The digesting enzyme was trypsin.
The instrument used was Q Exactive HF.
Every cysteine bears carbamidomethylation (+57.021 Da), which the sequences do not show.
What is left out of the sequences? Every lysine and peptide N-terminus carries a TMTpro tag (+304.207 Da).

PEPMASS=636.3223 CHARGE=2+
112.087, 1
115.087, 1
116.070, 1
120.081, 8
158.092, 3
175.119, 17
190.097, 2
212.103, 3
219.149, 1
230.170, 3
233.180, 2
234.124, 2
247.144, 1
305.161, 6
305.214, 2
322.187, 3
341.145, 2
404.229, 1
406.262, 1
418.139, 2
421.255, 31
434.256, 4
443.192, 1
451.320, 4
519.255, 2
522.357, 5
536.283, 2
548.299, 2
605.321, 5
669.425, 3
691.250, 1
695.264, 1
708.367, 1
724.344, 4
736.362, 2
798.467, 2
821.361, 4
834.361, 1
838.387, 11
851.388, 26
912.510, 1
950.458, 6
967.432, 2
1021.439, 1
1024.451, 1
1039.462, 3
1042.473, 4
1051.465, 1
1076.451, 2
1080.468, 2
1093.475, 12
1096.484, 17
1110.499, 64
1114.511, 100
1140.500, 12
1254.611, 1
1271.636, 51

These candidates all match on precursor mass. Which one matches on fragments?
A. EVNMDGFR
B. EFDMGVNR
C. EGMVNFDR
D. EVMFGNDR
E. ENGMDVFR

ENGMDVFR, option E. The counts of b and y ions that match are 5 for A, 3 for B, 3 for C, 3 for D and 12 for E.

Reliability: high
Fragment assignments: y1 at 175.119; y2 at 322.187; y3 at 421.255; y4 at 536.283; y6 at 724.344; y7 at 838.387; b1 at 434.256; b2 at 548.299; b3 at 605.321; b4 at 736.362; b5 at 851.388; b6 at 950.458; y1-NH3 at 158.092; y2-NH3 at 305.161; y3-NH3 at 404.229; y4-NH3 at 519.255; y7-NH3 at 821.361; b5-NH3 at 834.361; a1 at 406.262; a4 at 708.367; precursor at 1271.636; internal NGMD at 418.139; Imm-R-NH3 at 112.087; Imm-F at 120.081; whole tag at 305.214